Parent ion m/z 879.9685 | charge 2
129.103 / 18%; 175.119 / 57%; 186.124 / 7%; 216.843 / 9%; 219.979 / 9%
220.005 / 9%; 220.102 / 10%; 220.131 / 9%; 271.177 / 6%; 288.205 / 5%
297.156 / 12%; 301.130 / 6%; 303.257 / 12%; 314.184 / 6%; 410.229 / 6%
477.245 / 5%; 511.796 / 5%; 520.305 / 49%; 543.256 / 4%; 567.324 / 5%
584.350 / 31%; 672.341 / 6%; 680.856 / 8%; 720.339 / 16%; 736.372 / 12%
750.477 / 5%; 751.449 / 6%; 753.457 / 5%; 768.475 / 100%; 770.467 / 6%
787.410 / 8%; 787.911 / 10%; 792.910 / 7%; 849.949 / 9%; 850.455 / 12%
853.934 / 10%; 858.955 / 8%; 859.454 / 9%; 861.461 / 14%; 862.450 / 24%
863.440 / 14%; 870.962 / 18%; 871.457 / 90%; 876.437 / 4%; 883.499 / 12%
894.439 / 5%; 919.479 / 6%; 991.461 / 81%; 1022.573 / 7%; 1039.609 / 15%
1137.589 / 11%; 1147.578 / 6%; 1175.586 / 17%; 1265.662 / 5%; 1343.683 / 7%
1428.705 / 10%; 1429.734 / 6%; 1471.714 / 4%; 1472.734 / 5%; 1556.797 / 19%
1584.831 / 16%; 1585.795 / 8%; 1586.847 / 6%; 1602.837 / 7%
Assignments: 175.119 -> y1; 186.124 -> b2; 271.177 -> y2-17; 288.205 -> y2; 297.156 -> b4-17; 314.184 -> b4; 477.245 -> b5; 511.796 -> y8-17^2; 520.305 -> y8^2; 567.324 -> y5-17; 584.350 -> y5; 672.341 -> b12^2; 720.339 -> b7; 736.372 -> b13^2; 751.449 -> y6-17; 768.475 -> y6; 787.410 -> y13^2; 787.911 -> y13^2 M+1; 792.910 -> b14^2; 870.962 -> prec-18^2; 871.457 -> prec-17^2; 876.437 -> b8; 883.499 -> y7; 991.461 -> b9; 1022.573 -> y8-17; 1039.609 -> y8; 1137.589 -> y9-17; 1175.586 -> b10; 1265.662 -> y10-17; 1343.683 -> b12; 1428.705 -> y11-17; 1471.714 -> b13; 1556.797 -> y13-17; 1584.831 -> b14
Sequences that fit:
1. GKGAYQDRDK[Propionyl]PAQIR: 90%
Formula: C75H123N25O24
Cleavages seen: 10 of 14
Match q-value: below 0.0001
Source protein: T-complex protein 1 subunit delta (CCT4, P50991)
Position in protein: 20-34
Species: Homo sapiens
Measured neutral mass: 1757.922 Da
Stretches of unproven order: G1-K2, G3-A4, Q6-D7, P11-A12

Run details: Taxonomy: Homo sapiens. Sample details: strain: U2OS; material: cells (histone gel bands from total extract). Digestion protease: trypsin. Which instrument and fragmentation? Q Exactive HF and HCD.